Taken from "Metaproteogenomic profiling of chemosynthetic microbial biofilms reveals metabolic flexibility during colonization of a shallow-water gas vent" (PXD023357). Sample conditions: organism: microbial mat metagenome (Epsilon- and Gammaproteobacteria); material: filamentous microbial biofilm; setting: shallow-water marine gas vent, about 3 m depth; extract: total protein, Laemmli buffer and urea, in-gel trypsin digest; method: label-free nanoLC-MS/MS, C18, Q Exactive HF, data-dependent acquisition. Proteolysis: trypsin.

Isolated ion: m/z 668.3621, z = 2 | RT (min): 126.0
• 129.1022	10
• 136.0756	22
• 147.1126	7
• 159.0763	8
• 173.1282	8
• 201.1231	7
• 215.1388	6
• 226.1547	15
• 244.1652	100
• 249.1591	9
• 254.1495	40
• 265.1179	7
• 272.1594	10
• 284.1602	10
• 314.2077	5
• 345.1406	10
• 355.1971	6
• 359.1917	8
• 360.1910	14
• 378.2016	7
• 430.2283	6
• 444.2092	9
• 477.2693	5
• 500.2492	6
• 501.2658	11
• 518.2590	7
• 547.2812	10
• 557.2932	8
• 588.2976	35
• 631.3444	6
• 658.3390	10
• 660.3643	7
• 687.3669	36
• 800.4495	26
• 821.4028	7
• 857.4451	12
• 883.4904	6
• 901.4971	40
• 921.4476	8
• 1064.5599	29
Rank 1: GTIYTLVSAADPK (confidence 0.99)
Modified residues: none
Elemental formula: C60H98N14O20
Theoretical neutral mass: 1334.7082 Da
Bonds covered: 11 of 12
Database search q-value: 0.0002
Neutral mass: 1334.710 Da
Explained peaks: {"147.1126": "y1", "244.1652": "y2", "359.1917": "y3", "430.2283": "y4", "501.2658": "y5", "588.2976": "y6", "687.3669": "y7", "800.4495": "y8", "901.4971": "y9", "1064.5599": "y10", "159.0763": "b2", "272.1594": "b3", "129.1022": "y1-H2O", "226.1547": "y2-H2O", "883.4904": "y9-H2O", "254.1495": "b3-H2O", "518.2590": "b5-H2O", "631.3444": "b6-H2O", "215.1388": "int TI", "265.1179": "int YT", "314.2077": "int TLV", "345.1406": "int SAAD", "360.1910": "int TIY-H2O", "378.2016": "int TIY", "477.2693": "int YTLV", "136.0756": "imm(Y)"}